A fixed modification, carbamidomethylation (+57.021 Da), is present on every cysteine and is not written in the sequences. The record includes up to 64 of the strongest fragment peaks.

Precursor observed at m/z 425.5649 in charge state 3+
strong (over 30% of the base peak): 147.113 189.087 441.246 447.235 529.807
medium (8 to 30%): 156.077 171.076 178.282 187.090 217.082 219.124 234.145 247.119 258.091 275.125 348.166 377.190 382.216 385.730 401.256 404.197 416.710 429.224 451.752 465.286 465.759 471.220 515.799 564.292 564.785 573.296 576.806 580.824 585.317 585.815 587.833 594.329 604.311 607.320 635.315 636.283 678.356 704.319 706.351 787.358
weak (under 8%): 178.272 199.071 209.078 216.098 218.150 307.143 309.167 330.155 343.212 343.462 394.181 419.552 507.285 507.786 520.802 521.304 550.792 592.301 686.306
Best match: SEEQSRLAARK
Confidence: very high, 99%
Modifications: none | Formula: C51H91N19O19 | Precursor mass error: -0.8 ppm | Matched intensity: 25% | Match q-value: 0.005 | Neutral mass: 1273.673 Da | Order not shown by the fragments: S5-R10
Labelled peaks:
y1: 147.113
a2: 189.087
b2-H2O: 199.071
b2: 217.082
y7^2: 401.256
y8^2: 465.286
y9-H2O^2: 520.802
y9-H2O^2 M+1: 521.304
y9^2: 529.807
y10-H2O^2: 585.317
y10-NH3^2: 585.815
y10^2: 594.329

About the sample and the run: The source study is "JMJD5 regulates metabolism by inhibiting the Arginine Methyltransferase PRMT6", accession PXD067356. Species in the dataset: Homo sapiens and Mus musculus. Sample details: genotype: JMJD5 catalytically dead mutant. Proteolytic enzyme: trypsin. Setup: Orbitrap Fusion Lumos, HCD.